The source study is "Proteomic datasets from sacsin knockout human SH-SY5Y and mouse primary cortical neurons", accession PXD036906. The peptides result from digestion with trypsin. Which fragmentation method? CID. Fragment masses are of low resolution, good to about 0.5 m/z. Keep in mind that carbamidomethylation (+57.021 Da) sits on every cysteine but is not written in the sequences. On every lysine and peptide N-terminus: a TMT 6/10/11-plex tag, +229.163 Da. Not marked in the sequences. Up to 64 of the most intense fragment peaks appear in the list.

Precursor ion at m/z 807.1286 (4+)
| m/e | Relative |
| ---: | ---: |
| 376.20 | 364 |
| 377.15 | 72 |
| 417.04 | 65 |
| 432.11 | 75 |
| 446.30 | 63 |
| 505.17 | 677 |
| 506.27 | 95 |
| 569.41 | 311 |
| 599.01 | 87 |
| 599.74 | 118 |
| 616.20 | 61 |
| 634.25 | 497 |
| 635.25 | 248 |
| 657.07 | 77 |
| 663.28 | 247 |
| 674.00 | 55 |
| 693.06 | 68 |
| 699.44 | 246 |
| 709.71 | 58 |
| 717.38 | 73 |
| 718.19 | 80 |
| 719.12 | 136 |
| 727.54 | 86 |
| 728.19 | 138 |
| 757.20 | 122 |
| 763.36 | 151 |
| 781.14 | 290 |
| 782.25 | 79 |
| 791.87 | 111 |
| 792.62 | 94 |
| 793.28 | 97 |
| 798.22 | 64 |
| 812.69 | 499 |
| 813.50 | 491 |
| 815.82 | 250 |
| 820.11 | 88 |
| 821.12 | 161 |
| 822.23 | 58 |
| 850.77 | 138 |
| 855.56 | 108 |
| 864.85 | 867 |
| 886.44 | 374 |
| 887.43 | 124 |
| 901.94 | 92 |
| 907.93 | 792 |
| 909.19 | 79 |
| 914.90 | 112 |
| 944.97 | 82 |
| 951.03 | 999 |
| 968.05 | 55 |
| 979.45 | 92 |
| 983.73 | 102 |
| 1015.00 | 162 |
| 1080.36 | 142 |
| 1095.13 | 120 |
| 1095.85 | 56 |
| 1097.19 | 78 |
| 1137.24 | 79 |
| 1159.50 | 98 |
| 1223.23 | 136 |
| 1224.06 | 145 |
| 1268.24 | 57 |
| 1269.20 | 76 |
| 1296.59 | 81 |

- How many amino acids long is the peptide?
  Its length is 22 residues.

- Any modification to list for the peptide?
  None.

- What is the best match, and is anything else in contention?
  TTPQYMEGMEQVFEQCQQFEEK, probability 99%

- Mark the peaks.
  376.20	y1
505.17	y2
634.25	y3
663.28	y8(2+)
850.77	y11(2+)
914.90	y12(2+)
979.45	y13(2+)
432.11	b2
1080.36	b7
812.69	b12(2+)
886.44	b13(2+)
951.03	b14(2+)
1015.00	b15(2+)
1095.13	b16(2+)
1223.23	b18(2+)
1296.59	b19(2+)
616.20	y3-H2O
763.36	b11(2+) or y4-H2O
377.15	y1 isotope
506.27	y2 isotope
635.25	y3 isotope